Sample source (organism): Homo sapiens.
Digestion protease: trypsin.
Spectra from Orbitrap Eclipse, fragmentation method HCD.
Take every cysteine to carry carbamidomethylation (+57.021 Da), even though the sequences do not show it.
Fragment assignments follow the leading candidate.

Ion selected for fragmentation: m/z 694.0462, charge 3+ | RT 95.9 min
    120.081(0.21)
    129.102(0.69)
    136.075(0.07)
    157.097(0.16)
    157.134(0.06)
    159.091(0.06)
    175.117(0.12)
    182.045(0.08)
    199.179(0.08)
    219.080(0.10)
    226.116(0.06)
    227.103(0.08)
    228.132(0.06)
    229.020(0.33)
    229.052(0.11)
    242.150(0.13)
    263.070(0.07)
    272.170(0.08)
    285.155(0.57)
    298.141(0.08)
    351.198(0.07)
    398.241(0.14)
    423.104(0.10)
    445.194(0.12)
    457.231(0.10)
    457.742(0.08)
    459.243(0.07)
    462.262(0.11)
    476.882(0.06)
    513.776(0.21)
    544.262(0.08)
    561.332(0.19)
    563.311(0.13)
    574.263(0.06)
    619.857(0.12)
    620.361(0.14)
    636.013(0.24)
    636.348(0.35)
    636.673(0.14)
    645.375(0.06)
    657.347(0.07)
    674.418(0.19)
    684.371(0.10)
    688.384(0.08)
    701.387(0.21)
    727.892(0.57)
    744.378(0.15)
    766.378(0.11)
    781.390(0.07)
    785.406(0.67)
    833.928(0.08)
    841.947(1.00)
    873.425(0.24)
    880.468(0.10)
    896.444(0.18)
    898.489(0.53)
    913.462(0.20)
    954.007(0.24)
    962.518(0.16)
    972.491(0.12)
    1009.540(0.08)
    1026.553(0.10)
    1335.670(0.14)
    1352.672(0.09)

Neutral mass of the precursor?
The calculation (m/z − 1.00728) × 3 returns 2079.117 Da.

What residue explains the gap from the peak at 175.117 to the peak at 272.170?
The gap amounts to 97.053; the matching residue is proline (P) at residue mass 97.053.

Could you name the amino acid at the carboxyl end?
The residue is arginine (R).

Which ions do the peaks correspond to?
175.117,y1 +R
272.170,y2 +P
701.387,y5 +CLR
351.198,y5^2
913.462,y7 +PD
457.231,y7^2
1026.553,y8 +L
513.776,y8^2
563.311,y9^2 +V
619.857,y10^2 +L
684.371,y11^2 +E
727.892,y12^2 +S
785.406,y13^2 +D
841.947,y14^2 +L
898.489,y15^2 +L
962.518,y16^2 +Q
157.097,b2 +GV
285.155,b3 +Q
398.241,b4 +L
896.444,y7-17
954.007,y16-17^2
129.102,a2
228.132,int. VQ
242.150,int. QL
445.194,int. LDSE
620.361,y10^2 M+1

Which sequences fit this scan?
GVQLLDSELVLPDCLRPR
P(correct): 99%
Could also be: none found

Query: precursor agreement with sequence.
We calculate m/z 694.0455, so the error is +1.0 ppm.